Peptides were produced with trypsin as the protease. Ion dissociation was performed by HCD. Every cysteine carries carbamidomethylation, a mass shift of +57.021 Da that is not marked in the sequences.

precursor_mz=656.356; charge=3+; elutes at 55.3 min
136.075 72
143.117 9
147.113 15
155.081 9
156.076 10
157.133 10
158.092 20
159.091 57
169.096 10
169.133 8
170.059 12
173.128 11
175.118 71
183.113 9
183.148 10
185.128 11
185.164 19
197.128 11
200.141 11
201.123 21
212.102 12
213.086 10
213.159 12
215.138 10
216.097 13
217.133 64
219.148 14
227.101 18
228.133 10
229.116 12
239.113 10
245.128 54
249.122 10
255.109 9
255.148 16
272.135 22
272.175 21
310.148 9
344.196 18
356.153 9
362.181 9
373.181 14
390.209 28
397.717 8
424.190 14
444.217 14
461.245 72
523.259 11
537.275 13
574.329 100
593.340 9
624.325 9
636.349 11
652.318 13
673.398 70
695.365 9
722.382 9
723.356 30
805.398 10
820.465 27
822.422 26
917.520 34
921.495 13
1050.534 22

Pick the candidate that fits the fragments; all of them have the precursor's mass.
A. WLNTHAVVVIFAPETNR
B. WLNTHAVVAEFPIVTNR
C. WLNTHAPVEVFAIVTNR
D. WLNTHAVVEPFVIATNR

Option D. In terms of matched b and y ions, the counts are 8 for A, 8 for B, 8 for C and 13 for D.

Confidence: near certain
Labelled peaks:
574.33: y5
461.25: y4
175.12: y1
673.40: y6
217.13: internal-PF-CO
159.09: imm. W
245.13: internal-PF
917.52: y8
723.36: b6
390.21: y3
820.47: y7
822.42: b7
1050.53: b9
272.14: y2-NH3
201.12: internal-VE-CO
272.18: a2
158.09: y1-NH3
185.16: internal-VI-CO
227.10: internal-EP
344.20: internal-PFV
373.18: y3-NH3
424.19: internal-NTHA
444.22: y4-NH3
652.32: b5
921.50: b8
216.10: internal-NT
213.16: internal-VI
229.12: internal-VE
200.14: internal-LN-CO
185.13: internal-IA
239.11: internal-TH
157.13: internal-IA-CO
228.13: internal-LN
805.40: b7-NH3
310.15: internal-THA
362.18: b6++
624.33: a5
695.37: a6